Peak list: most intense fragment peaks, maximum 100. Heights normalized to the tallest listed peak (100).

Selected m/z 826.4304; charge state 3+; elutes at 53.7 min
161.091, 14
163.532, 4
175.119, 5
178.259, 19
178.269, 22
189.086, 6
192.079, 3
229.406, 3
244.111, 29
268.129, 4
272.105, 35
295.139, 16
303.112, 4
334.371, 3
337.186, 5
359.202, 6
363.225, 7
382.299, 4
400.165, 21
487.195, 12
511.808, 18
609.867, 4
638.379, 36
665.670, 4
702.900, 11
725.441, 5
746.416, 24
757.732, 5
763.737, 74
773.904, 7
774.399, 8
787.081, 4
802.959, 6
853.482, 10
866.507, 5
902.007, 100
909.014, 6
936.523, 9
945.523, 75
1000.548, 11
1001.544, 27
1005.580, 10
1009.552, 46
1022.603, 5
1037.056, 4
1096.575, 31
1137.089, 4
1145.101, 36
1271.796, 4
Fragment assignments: no assignments
Possible identities: unknown

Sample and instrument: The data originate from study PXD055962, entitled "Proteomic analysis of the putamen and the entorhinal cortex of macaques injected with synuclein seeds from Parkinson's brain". Digestion: trypsin. Setup: Orbitrap Fusion Lumos, HCD.